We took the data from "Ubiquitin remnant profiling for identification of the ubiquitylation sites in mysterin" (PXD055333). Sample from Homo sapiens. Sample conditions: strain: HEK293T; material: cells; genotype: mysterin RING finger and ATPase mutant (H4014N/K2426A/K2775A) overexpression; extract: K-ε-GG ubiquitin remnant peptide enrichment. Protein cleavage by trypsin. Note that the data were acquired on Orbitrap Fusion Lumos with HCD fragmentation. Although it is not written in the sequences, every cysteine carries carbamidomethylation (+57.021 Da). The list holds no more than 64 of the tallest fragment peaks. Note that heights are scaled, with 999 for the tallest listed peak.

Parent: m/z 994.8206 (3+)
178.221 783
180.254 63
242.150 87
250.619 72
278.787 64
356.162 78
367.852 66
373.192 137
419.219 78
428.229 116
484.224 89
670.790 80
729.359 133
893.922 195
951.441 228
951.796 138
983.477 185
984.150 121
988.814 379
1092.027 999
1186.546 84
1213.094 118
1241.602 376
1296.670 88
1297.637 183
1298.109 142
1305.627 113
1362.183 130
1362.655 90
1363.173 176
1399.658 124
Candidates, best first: {"QMLQGK[GG]PLADTMRPDTLQDYFGQSK": "probable, 90%"}
Mods: a diglycine remnant of ubiquitin on K6
Monoisotopic mass: 2981.4375 Da
Error: +0.8 ppm
Share of listed intensity explained: 58%
Cleavages seen: 10 of 24
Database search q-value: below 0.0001
Protein: ATPase WRNIP1 (WRNIP1, Q96S55)
Location: 220-244
Neutral mass: 2981.440 Da
Order taken from the database: Q1-M2, P7-A9, M12-D19, Y20-F21, G22-K25
What each peak is:
| m/z | ion |
|---|---|
| 1092.027 | y19²⁺ |
| 988.814 | prec-H2O³⁺ |
| 1241.602 | y21²⁺ |
| 951.441 | y16²⁺ |
| 893.922 | y15²⁺ |
| 1297.637 | b11 |
| 373.192 | b3 |
| 729.359 | y6 |
| 1362.183 | y23²⁺ |
| 1213.094 | y20²⁺ |
| 1305.627 | y22²⁺ |
| 484.224 | b4-NH3 |
| 242.150 | internal-LQ |
| 419.219 | y4 |
| 356.162 | b3-NH3 |